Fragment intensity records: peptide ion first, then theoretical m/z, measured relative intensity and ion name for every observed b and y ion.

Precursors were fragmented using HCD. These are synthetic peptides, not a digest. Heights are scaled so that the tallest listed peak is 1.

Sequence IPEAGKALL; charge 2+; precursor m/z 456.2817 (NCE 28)
132.102(0.050) (y_1)
211.144(0.051) (b_2)
245.186(0.018) (y_2)
334.192(0.085) (b_7 2+)
340.187(0.012) (b_3)
390.734(0.040) (b_8 2+)
399.740(1.000) (y_8 2+)
411.224(0.008) (b_4)
501.340(0.025) (y_5)
572.377(0.114) (y_6)
596.340(0.010) (b_6)
667.377(0.051) (b_7)
701.419(0.122) (y_7)
780.461(0.024) (b_8)
798.472(0.123) (y_8)

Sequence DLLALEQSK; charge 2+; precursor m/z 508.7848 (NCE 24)
147.113(0.011) (y_1)
229.118(0.646) (b_2)
234.145(0.030) (y_2)
302.669(0.009) (y_5 2+)
338.187(0.004) (y_6 2+)
342.202(0.294) (b_3)
362.203(0.043) (y_3)
394.729(0.223) (y_7 2+)
413.239(0.161) (b_4)
451.271(0.004) (y_8 2+)
491.246(0.185) (y_4)
526.324(0.029) (b_5)
604.330(0.459) (y_5)
655.366(0.009) (b_6)
675.367(1.000) (y_6)
788.451(0.687) (y_7)
870.457(0.003) (b_8)

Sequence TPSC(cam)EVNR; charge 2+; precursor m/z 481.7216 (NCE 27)
175.119(0.024) (y_1)
199.108(0.149) (b_2)
286.140(0.022) (b_3)
289.162(0.043) (y_2)
339.155(0.022) (y_5 2+)
382.671(0.084) (y_6 2+)
388.230(0.063) (y_3)
431.198(1.000) (y_7 2+)
446.170(0.013) (b_4)
517.273(0.136) (y_4)
575.213(0.013) (b_5)
674.281(0.010) (b_6)
677.304(0.142) (y_5)
764.336(0.417) (y_6)
788.324(0.004) (b_7)
861.388(0.063) (y_7)

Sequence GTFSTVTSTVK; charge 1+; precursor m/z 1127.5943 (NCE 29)
147.113(0.042) (y_1)
347.229(0.158) (y_3)
393.177(0.055) (b_4)
434.261(0.531) (y_4)
494.225(0.102) (b_5)
535.309(1.000) (y_5)
593.293(0.254) (b_6)
634.377(0.291) (y_6)
694.341(0.243) (b_7)
735.425(0.172) (y_7)
781.373(0.115) (b_8)
822.457(0.219) (y_8)
882.420(0.070) (b_9)
969.525(0.139) (y_9)
981.489(0.072) (b_10)

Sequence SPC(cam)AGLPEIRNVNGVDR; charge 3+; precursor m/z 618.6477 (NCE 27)
175.119(0.082) (y_1)
185.092(0.103) (b_2)
345.123(0.089) (b_3)
416.160(0.083) (b_4)
521.791(0.157) (y_9 2+)
586.265(0.045) (b_6)
634.839(0.751) (y_11 2+)
691.381(0.177) (y_12 2+)
719.892(1.000) (y_13 2+)
755.410(0.771) (y_14 2+)
835.426(0.919) (y_15 2+)
840.412(0.044) (b_16 2+)

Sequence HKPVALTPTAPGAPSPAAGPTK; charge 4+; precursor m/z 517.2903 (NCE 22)
266.161(0.018) (b_2)
321.184(0.317) (y_7 2+)
323.705(0.025) (b_6 2+)
364.701(0.010) (y_8 2+)
371.885(0.013) (b_11 3+)
374.229(0.107) (b_7 2+)
390.893(0.081) (b_12 3+)
402.235(0.039) (y_4)
413.227(1.000) (y_9 2+)
414.572(0.109) (b_13 3+)
422.756(0.009) (b_8 2+)
446.922(0.033) (b_14 3+)
448.745(0.027) (y_10 2+)
473.272(0.062) (y_5)
473.279(0.062) (b_9 2+)
475.933(0.023) (b_15 3+)
508.284(0.119) (b_16 3+)
508.798(0.352) (b_10 2+)
525.783(0.141) (y_12 2+)
544.309(0.029) (y_6)
561.301(0.017) (y_13 2+)
585.835(0.474) (b_12 2+)
621.354(0.835) (b_13 2+)
641.362(0.378) (y_7)
646.404(0.024) (b_6)
660.351(0.103) (y_15 2+)
713.396(0.072) (b_15 2+)
728.394(0.091) (y_8)
747.451(0.075) (b_7)
825.446(0.304) (y_9)
953.505(0.014) (y_11)
1016.589(0.044) (b_10)
1050.558(0.011) (y_12)

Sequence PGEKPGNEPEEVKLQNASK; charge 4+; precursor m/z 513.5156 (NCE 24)
147.113(0.112) (y_1)
155.081(0.031) (b_2)
234.145(0.062) (y_2)
284.124(0.058) (b_3)
330.687(0.076) (y_6 2+)
394.735(0.096) (y_7 2+)
405.193(0.417) (b_8 2+)
412.219(0.076) (b_4)
414.894(0.230) (y_11 3+)
419.225(0.068) (y_4)
444.269(0.602) (y_8 2+)
464.565(0.053) (b_13 3+)
502.260(0.161) (b_14 3+)
508.790(0.099) (y_9 2+)
518.241(0.171) (b_10 2+)
544.946(0.057) (b_15 3+)
547.281(0.213) (y_15 3+)
547.283(0.213) (y_5)
566.293(0.054) (b_6)
573.312(0.064) (y_10 2+)
582.762(0.532) (b_11 2+)
621.838(0.724) (y_11 2+)
632.296(0.137) (b_12 2+)
632.994(0.045) (y_17 3+)
635.650(0.093) (b_18 3+)
652.001(1.000) (y_18 3+)
660.367(0.190) (y_6)
686.359(0.061) (y_12 2+)
696.344(0.136) (b_13 2+)
788.462(0.061) (y_7)
809.379(0.118) (b_8)
820.418(0.167) (y_15 2+)

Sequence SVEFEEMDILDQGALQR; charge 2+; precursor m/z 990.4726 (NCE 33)
175.119(0.315) (y_1)
187.108(0.620) (b_2)
303.178(0.266) (y_2)
316.150(0.628) (b_3)
416.262(0.278) (y_3)
463.219(0.128) (b_4)
487.299(0.123) (y_4)
544.320(0.462) (y_5)
592.261(0.114) (b_5)
672.379(0.930) (y_6)
721.304(0.138) (b_6)
787.406(0.821) (y_7)
852.344(0.023) (b_7)
900.490(1.000) (y_8)
967.371(0.106) (b_8)
1013.574(0.532) (y_9)
1080.455(0.035) (b_9)
1128.601(0.712) (y_10)
1259.641(0.511) (y_11)
1388.684(0.453) (y_12)
1517.726(0.268) (y_13)
1664.795(0.139) (y_14)
1793.837(0.039) (y_15)

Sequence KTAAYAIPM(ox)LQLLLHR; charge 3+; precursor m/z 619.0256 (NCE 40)
175.119(0.834) (y_1)
230.150(0.086) (b_2)
301.187(0.050) (b_3)
312.178(0.424) (y_2)
372.224(0.144) (b_4)
408.734(0.039) (b_8 2+)
425.262(0.517) (y_3)
535.287(0.254) (b_5)
538.346(0.756) (y_4)
568.834(0.282) (y_9 2+)
606.325(0.594) (b_6)
651.430(1.000) (y_5)
719.409(0.890) (b_7)
779.489(0.667) (y_6)
892.573(0.577) (y_7)
963.497(0.085) (b_9)
1039.608(0.055) (y_8)
1136.661(0.166) (y_9)

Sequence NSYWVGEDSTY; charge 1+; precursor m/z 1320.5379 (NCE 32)
182.081(0.032) (y_1)
202.082(0.147) (b_2)
283.129(0.048) (y_2)
365.146(1.000) (b_3)
551.225(0.329) (b_4)
650.293(0.167) (b_5)
770.320(0.052) (y_7)

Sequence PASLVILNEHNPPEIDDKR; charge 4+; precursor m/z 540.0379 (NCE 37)
152.111(0.016) (y_2 2+)
169.097(0.381) (b_2)
175.119(0.242) (y_1)
209.624(0.107) (y_3 2+)
256.129(0.298) (b_3)
267.138(0.043) (y_4 2+)
303.214(1.000) (y_2)
323.680(0.073) (y_5 2+)
369.213(0.341) (b_4)
407.539(0.017) (y_10 3+)
418.241(0.210) (y_3)
436.727(0.065) (y_7 2+)
468.282(0.354) (b_5)
485.254(0.200) (y_8 2+)
533.268(0.354) (y_4)
537.801(0.055) (b_10 2+)
542.275(0.023) (y_9 2+)
581.366(0.128) (b_6)
594.822(0.234) (b_11 2+)
610.805(0.070) (y_10 2+)
643.349(0.017) (b_12 2+)
646.352(0.235) (y_5)
732.347(0.071) (y_12 2+)
775.394(0.127) (y_6)
788.889(0.133) (y_13 2+)
808.493(0.013) (b_8)
845.431(0.123) (y_14 2+)
872.447(0.205) (y_7)
894.966(0.074) (y_15 2+)
937.535(0.018) (b_9)
951.508(0.050) (y_16 2+)
969.500(0.604) (y_8)
1083.543(0.111) (y_9)
1188.637(0.026) (b_11)
1220.602(0.021) (y_10)